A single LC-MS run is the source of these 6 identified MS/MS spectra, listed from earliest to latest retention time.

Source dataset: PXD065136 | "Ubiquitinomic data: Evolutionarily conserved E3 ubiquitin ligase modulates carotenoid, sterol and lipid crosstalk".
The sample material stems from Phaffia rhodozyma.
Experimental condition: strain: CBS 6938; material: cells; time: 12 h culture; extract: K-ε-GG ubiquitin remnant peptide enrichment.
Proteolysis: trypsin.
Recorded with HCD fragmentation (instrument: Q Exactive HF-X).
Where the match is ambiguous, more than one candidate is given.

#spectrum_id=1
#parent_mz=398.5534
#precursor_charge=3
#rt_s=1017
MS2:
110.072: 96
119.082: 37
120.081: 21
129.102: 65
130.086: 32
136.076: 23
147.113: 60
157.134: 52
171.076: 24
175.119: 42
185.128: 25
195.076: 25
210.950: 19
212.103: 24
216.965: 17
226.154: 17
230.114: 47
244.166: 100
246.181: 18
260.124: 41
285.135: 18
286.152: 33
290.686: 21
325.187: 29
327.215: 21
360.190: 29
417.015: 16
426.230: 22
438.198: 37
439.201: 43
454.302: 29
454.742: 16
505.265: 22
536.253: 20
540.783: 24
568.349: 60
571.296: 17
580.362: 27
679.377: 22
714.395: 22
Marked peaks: y1+ +K (147.113) | y2+ +V (246.181) | y6+ (714.395) | y7++ +H (426.230) | y8++ +G (454.742) | y9++ +T (505.265) | y10++ +A (540.783) | b2+ +LA (185.128) | y1-H2O+ (129.102) | y1-NH3+ (130.086) | b4-H2O+ (325.187) | a2+ (157.134) | int(ATG-H2O) (212.103) | int(ATG) (230.114) | H immonium (110.072)
Peptide call: LATGHTVHMVK
Conf.: almost certain
PTMs: none; Mass error: -0.2 ppm; Backbone bonds with an ion: 7 of 10

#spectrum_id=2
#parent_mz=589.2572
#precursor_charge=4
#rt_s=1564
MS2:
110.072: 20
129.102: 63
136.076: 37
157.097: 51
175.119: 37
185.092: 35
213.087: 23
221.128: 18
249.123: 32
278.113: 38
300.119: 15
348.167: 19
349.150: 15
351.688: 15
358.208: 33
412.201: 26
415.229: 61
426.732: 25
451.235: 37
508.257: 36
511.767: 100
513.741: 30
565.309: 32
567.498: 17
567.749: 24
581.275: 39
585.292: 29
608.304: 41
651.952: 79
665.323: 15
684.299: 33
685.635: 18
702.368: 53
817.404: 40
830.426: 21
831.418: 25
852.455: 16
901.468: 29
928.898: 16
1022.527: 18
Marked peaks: y1+ +R (175.119) | y4+ +SWH (585.292) | y6++ +TH (412.201) | y11++ (684.299) | y17+++ (651.952) | y18+++ +T (685.635) | y20++++ +PD (567.498) | b2+ +SP (185.092) | b3+ +D (300.119) | a2+ (157.097) | H immonium (110.072) | y20++++ isotope (567.749)
Peptide call: SPDTPSC(cam)GGKPTC(cam)ADTHSWHR
Conf.: highly likely
PTMs: carbamidomethylation on C7 and carbamidomethylation on C13; Mass error: +1.4 ppm; Backbone bonds with an ion: 8 of 20

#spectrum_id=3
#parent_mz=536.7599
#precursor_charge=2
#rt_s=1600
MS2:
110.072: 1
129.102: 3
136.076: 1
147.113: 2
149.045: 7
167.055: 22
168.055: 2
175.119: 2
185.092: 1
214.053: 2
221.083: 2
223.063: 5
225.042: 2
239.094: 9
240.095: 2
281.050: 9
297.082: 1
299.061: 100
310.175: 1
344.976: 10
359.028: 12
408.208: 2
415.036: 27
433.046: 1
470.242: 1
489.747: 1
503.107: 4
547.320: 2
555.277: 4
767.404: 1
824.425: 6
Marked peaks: y1+ +R (175.119) | y5+ (547.320) | y7+ +GY (767.404) | y8+ +G (824.425) | b2-CH4SO+ (185.092) | Y immonium (136.076)
Peptide call: TM(ox)GGYSTAIR
Conf.: highly likely
PTMs: oxidation on M2; Mass error: +3.1 ppm; Backbone bonds with an ion: 4 of 9

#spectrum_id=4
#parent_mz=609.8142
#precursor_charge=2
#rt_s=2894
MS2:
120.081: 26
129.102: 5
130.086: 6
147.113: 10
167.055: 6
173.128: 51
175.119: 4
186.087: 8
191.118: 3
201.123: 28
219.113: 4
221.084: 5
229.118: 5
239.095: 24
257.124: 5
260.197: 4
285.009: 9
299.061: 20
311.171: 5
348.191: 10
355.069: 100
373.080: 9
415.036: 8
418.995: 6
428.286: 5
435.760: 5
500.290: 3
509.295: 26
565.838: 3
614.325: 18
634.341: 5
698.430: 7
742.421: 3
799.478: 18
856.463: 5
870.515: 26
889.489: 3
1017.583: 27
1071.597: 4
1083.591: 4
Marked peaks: y1+ +K (147.113) | y6+ (634.341) | b2+ +LD (229.118) | y1-H2O+ (129.102) | y1-NH3+ (130.086) | a2+ (201.123)
Peptide call: LDADAVSIEASK
Conf.: highly likely
PTMs: none; Mass error: -0.1 ppm; Backbone bonds with an ion: 3 of 11

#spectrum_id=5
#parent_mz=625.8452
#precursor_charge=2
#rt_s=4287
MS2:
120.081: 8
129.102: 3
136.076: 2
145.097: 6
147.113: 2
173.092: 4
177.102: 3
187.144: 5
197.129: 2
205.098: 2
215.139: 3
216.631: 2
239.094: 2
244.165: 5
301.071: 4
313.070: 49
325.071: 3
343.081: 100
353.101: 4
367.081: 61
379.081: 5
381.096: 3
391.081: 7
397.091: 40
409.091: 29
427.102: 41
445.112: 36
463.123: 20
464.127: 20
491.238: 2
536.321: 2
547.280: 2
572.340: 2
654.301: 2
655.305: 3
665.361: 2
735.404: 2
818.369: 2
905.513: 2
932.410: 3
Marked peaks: y1+ +K (147.113) | y2+ +P (244.165) | y6+ (572.340) | y7+ +Y (735.404) | y9+ +GL (905.513) | b2+ +IT (215.139) | y1-H2O+ (129.102) | b2-H2O+ (197.129) | a2+ (187.144) | Y immonium (136.076)
Peptide call: ITMGLYGATVPK
Conf.: highly likely
PTMs: none; Mass error: +1.4 ppm; Backbone bonds with an ion: 6 of 11

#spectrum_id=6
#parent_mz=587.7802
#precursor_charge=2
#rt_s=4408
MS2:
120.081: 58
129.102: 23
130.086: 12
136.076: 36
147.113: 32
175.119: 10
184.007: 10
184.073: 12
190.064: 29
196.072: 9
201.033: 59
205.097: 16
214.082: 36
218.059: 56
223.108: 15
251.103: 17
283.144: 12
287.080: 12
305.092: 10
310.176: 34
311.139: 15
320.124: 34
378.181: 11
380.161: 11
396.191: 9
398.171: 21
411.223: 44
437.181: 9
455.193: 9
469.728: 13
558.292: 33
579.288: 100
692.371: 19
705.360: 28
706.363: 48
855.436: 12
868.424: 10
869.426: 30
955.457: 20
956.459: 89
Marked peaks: y1+ +R (175.119) | y5+ (579.288) | y6+ +I (692.371) | y7+ +Y (855.436) | b3+ +GDF (320.124) | F immonium (120.081) | Y immonium (136.076)
Peptide call: GDFYIPSYGR
Conf.: highly likely
PTMs: none; Mass error: +0.3 ppm; Backbone bonds with an ion: 4 of 9
Further peaks fit a co-eluting peptide: GC(cam)SYFFTYK (2+), giving y1+ (147.113) | b2+ (218.059) | b3+ (305.092) | y2+ (310.176) | y3+ (411.223) | y4+ (558.292) | y5+ (705.360) | y6+ (868.424) | y7+ (955.457)